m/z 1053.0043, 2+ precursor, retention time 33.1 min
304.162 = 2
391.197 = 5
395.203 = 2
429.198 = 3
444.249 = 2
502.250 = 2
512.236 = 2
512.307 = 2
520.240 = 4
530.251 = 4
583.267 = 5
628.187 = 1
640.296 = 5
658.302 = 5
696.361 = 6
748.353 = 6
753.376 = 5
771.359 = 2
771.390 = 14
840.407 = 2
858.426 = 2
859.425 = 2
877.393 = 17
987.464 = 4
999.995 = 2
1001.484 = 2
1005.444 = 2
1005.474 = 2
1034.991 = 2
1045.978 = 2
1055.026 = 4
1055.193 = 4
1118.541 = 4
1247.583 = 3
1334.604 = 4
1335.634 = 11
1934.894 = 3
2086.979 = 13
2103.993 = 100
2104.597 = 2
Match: (+57.02)-ELETQISELQEDLESER
Probability correct: 0.65
Alternative assignments: ELE(+57.02)TQISELQEDLESER (0.05); E(+57.02)LETQISELQEDLESER (0.05)
Observed mass: 2103.994 Da
Identified fragments, assuming the first: 304.162 (y2), 391.197 (y3), 520.240 (y4), 748.353 (y6), 877.393 (y7), 1005.444 (y8), 1118.541 (y9), 1247.583 (y10), 1334.604 (y11), 429.198 (b3), 530.251 (b4), 658.302 (b5), 771.390 (b6), 858.426 (b7), 987.464 (b8), 512.236 (b4-H2O), 640.296 (b5-H2O), 753.376 (b6-H2O), 840.407 (b7-H2O), 502.250 (a4), 859.425 (b7 13C)

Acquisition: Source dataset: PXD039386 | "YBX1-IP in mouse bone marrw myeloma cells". The biological source of the sample is Mus musculus. Cell lysis, YBX1 immunoprecipitation, SDS-PAGE, in-gel reduction (DTT), alkylation (iodoacetamide) and trypsin digestion, peptide extraction with acetonitrile/formic acid; LC-MS/MS on Q Exactive HF. The sample: material: bone marrow myeloma cells; treatment: immunoprecipitation with anti-YBX1 antibody; extract: YBX1 immunoprecipitate, in-gel trypsin digest. Proteolysis was carried out with trypsin. Instrument used: Q Exactive HF. Fragmentation used: CID.